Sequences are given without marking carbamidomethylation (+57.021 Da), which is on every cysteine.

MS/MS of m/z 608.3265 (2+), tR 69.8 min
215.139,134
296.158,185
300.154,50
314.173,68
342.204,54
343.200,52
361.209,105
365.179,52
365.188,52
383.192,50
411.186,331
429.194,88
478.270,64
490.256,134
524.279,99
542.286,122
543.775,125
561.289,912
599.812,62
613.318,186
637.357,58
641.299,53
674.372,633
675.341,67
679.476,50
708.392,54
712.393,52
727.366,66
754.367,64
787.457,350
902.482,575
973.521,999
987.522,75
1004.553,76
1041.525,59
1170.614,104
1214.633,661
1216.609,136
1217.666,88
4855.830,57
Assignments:
m/z 973.521: y9
m/z 561.289: y5
m/z 674.372: y6
m/z 902.482: y8
m/z 787.457: y7
m/z 411.186: b4-H2O
m/z 296.158: b3-H2O
m/z 490.256: y4
m/z 215.139: a2
m/z 542.286: b5
m/z 361.209: y3
m/z 524.279: b5-H2O
m/z 429.194: b4
m/z 314.173: b3
m/z 599.812: p-NH3²⁺
m/z 637.357: b6-H2O
m/z 342.204: internal DLI
m/z 708.392: b7-H2O
m/z 343.200: y3-H2O
m/z 300.154: internal IAD
Assignment: EIADLIAEVDK
Posterior probability: 99%
Other contenders: none close
Calculated mass: 1214.6394 Da
Matched intensity: 70%
Backbone bonds with an ion: 7 of 10
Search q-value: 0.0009
Order taken from the database: E1-I2, V9-K11

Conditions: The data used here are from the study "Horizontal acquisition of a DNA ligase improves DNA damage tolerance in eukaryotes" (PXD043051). The origin of the sample is Adineta vaga. Sample details: material: whole animal soluble protein extract. The digesting enzyme was trypsin. The instrument in this experiment was timsTOF Pro.